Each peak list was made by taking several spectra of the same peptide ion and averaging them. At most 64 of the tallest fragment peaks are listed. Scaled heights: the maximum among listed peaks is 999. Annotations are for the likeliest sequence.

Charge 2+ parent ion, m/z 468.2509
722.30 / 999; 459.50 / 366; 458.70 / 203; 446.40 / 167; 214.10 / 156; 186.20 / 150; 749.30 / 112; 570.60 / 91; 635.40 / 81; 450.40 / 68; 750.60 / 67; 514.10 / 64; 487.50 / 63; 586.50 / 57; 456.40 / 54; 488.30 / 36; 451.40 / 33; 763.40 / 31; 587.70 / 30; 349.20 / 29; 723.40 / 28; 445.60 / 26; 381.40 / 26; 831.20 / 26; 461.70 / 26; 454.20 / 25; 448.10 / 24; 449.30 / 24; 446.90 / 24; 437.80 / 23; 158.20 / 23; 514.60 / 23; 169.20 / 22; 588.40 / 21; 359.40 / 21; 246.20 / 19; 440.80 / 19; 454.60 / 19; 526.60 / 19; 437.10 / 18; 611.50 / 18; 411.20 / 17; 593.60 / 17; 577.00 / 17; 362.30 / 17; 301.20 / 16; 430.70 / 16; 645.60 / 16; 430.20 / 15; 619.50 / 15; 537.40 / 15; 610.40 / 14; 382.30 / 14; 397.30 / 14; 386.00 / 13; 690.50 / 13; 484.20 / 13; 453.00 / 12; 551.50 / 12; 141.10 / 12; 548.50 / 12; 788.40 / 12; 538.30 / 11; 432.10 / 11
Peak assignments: [(158.20, "y1-NH3"), (186.20, "a2"), (214.10, "b2"), (359.40, "y3"), (448.10, "b4"), (459.50, "precursor-H2O^2"), (635.40, "y5"), (722.30, "y6"), (723.40, "y6 M+1")]
Likeliest peptide: NVSFELAR
Assignment confidence: 99%
Formula: C41H66N12O13
Matched intensity: 51%
Protein's organism: Schizosaccharomyces pombe
Order not fixed by the main ion series: N1-V2, L6-R8

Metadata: The sample was sourced from Schizosaccharomyces pombe. The fragmentation method was CID. Fragments were measured at unit resolution, so match them within 0.5 m/z.